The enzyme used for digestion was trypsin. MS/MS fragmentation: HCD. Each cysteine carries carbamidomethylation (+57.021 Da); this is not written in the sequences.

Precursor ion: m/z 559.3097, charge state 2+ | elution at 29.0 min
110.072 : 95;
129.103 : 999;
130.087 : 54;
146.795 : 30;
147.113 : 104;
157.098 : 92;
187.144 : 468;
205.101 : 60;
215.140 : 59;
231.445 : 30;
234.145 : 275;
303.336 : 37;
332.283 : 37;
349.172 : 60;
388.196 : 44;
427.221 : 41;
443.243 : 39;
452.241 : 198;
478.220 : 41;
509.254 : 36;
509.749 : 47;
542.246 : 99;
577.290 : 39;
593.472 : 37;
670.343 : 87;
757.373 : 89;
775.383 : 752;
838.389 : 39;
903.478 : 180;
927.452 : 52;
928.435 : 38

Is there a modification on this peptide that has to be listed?
Negative.

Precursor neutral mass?
The value is 1116.605 Da, the product of (m/z − 1.00728) and 2.

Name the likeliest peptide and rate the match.
#1 TIKPTVEDSK (prob. 0.99)

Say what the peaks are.
y1-H2O = 129.103, y7 = 775.383, a2 = 187.144, y2 = 234.145, y8++ = 452.241, y8 = 903.478, y1 = 147.113, int. PTVED = 542.246, y7-H2O = 757.373, y3 = 349.172, b2 = 215.140, y1-NH3 = 130.087, y7++ = 388.196, y4 = 478.220, int. PTVE = 427.221, y8-H2O++ = 443.243, y5 = 577.290

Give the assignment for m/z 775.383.
The annotation at m/z 775.383 is y7, which stands for the last 7 residues (PTVEDSK), charge 1+.

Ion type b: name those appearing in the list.
b2.

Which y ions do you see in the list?
y1, y2, y3, y4, y5, y7 and y8.

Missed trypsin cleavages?
None present.